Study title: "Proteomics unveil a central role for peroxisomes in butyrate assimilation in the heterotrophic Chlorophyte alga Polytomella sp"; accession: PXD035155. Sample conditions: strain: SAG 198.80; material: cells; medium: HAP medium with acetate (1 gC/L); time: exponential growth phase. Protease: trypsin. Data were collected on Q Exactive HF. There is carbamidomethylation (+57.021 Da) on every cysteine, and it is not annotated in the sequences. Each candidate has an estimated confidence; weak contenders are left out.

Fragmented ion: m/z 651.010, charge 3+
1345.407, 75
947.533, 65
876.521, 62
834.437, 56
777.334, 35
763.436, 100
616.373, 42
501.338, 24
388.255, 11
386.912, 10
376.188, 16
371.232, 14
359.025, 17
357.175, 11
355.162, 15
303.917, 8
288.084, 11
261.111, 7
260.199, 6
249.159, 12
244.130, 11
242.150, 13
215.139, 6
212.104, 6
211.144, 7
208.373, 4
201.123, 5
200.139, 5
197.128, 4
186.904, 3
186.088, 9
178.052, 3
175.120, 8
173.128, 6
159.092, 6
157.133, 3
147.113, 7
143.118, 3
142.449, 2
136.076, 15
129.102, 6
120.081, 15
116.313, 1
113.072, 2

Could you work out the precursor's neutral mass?
Using (m/z − 1.00728) × 3, the mass is 1950.008 Da.

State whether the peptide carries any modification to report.
None to report.

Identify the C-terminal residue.
K (lysine).

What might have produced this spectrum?
LYGDDVNLNALFDIQIK
Probability: 0.99

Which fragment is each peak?
* 147.113 = y1 +K
* 260.199 = y2 +I
* 388.255 = y3 +Q
* 501.338 = y4 +I
* 616.373 = y5 +D
* 763.436 = y6 +F
* 876.521 = y7 +L
* 777.334 = b7
* 129.102 = y1-H2O
* 371.232 = y3-NH3
* 249.159 = a2
* 186.088 = internal NA
* 242.150 = internal IQ
* 288.084 = internal GDD
* 357.175 = internal DIQ
* 376.188 = internal LFD
* 120.081 = immonium F
* 136.076 = immonium Y